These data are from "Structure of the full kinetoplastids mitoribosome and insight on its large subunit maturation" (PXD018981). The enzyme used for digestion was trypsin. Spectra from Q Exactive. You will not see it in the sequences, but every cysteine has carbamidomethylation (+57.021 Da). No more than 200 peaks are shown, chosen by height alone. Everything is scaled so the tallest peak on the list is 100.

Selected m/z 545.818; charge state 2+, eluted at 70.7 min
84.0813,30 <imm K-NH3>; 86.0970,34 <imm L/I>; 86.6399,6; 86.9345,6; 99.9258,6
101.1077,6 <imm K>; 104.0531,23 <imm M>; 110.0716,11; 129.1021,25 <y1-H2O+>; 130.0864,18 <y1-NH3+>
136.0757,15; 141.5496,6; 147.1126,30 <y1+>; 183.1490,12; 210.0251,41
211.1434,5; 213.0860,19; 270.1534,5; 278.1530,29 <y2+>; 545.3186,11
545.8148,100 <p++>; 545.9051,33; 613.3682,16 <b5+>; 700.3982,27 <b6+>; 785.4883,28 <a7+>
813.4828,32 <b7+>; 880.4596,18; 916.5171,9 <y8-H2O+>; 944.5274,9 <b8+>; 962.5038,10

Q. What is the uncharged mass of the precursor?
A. Evaluating 2 × (m/z − 1.00728) gives 1089.621 Da.

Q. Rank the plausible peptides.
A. RTIIESIMK, 98%

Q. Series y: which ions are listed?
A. y1 and y2.

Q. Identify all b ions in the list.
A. b5, b6, b7 and b8.

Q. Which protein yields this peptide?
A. Pyruvate dehydrogenase E1 component subunit beta (C3747_20g79, A0A2V2XA32, Trypanosoma cruzi), residues 266 to 274; the same sequence is also encoded elsewhere (other genes: 2).

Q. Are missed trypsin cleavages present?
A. 1: after R1.